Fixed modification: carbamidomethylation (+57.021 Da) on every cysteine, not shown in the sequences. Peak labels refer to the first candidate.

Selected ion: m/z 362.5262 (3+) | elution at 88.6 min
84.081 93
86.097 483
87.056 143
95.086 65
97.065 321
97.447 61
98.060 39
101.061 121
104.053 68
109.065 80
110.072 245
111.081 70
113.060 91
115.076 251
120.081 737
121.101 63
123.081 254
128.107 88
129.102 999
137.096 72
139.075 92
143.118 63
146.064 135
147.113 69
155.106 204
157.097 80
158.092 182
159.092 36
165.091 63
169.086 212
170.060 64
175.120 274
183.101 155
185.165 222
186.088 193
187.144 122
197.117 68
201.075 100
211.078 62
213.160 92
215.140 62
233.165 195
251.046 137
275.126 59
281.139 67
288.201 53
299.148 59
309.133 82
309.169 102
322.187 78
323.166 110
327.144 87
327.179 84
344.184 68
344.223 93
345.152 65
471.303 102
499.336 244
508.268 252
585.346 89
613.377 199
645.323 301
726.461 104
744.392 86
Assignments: imm(N) at 87.06; imm(H) at 110.07; imm(F) at 120.08; a2 at 129.10; b2 at 157.10; y1-17 at 158.09; imm(W) at 159.09; y1 at 175.12; b6-17^2 at 281.14; y2 at 322.19; y4^2 at 323.17; y3 at 508.27; y4 at 645.32; y5 at 744.39
Putative peptide: GVNAVHWFR [0.99]
Molecular formula: C51H72N16O11
Intensity explained: 37%
Backbone bonds with an ion: 6 of 8
Source protein: Cryptochrome-1 (Cry1, P97784)
Protein positions: 2-10
Organism: Mus musculus
Order not fixed by the main ion series: G1-V2, N3-A4

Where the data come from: The sample material stems from Mus musculus. The sample: material: whole brain lysate immunoprecipitate; treatment: control IgG IP; extract: gel plug in-gel tryptic digest. Proteolysis was carried out with trypsin. Fragmentation was carried out by HCD, with Q Exactive Plus as the instrument.